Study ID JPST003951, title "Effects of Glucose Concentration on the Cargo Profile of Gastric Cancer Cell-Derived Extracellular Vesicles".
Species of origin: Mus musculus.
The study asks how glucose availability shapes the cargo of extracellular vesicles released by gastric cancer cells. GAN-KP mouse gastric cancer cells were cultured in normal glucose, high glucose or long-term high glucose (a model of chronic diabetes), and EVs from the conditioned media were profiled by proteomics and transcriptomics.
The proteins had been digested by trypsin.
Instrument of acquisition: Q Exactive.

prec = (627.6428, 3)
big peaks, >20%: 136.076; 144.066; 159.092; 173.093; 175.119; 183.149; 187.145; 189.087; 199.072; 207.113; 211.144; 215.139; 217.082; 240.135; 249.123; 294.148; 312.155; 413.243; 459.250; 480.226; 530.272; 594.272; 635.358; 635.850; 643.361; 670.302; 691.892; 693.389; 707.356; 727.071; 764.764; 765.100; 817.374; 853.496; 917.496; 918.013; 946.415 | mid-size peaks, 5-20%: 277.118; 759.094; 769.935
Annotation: y2+ 294.148, y3+ 480.226, y4+ 594.272, y5+ 707.356, y7+ 917.496, y7++ 459.250, y4-CH4SO+ 530.272, y5-CH4SO+ 643.361, y7-CH4SO+ 853.496, b6-H2O+ 670.302, b7-H2O+ 817.374, b8-H2O+ 946.415, a2+ 173.093, Imm-W 159.092
Match: EATEKEFEPLLNWM(+15.99)K, strong, 90%
Mods: oxidation on M14; Elemental formula: C85H129N19O27S; Calculated monoisotopic mass: 1879.9026 Da; From protein: Endoplasmin (Hsp90b1, P08113); Residues: 609-623